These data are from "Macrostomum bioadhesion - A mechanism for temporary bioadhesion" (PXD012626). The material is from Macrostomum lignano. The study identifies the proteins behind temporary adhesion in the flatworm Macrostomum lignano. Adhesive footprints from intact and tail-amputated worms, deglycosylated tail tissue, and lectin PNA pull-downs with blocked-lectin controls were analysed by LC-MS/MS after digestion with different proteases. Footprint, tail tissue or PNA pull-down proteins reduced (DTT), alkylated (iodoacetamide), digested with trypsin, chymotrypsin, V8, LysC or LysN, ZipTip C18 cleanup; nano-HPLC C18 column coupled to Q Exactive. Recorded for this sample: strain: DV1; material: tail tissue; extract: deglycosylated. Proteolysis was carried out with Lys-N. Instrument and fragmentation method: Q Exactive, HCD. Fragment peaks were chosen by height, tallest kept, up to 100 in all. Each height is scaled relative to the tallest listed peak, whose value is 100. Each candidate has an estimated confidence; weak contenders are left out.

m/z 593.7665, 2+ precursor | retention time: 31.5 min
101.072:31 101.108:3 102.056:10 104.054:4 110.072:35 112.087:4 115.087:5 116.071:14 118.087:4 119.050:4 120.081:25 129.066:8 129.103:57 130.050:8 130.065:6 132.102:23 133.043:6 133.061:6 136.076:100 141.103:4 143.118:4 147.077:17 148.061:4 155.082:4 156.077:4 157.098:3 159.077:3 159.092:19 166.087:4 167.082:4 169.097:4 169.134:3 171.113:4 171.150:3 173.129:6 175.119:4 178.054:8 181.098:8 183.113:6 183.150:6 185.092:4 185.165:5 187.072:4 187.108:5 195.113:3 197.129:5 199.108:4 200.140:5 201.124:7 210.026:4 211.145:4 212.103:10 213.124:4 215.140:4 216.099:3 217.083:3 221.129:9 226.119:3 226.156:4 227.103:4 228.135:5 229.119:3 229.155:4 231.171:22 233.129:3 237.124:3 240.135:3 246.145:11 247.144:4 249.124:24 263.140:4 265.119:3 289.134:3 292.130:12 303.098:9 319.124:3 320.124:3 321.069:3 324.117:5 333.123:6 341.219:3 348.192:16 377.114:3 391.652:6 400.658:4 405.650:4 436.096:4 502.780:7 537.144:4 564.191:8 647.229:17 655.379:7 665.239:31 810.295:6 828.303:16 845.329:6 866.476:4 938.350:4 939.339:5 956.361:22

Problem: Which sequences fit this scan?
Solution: KC[+57.0215]C[+57.0215]DTYQVL (0.99)

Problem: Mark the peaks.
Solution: 101.072 (immonium Q); 101.108 (a1); 132.102 (y1); 133.043 (immonium C(cam)); 136.076 (immonium Y); 231.171 (y2); 289.134 (b2); 324.117 (b5-H2O(2+)); 333.123 (b5(2+)); 341.219 (y3-H2O); 377.114 (internal C[+57.0215]DT); 405.650 (b6-H2O(2+)); 436.096 (internal C[+57.0215]C[+57.0215]D); 537.144 (internal C[+57.0215]C[+57.0215]DT); 564.191 (b4); 647.229 (b5-H2O); 665.239 (b5); 810.295 (b6-H2O); 828.303 (b6); 938.350 (b7-H2O); 939.339 (b7-NH3); 956.361 (b7)

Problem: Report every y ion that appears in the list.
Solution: y1 and y2.

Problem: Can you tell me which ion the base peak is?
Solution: The ion immonium Y accounts for m/z 136.076: the immonium ion of tyrosine.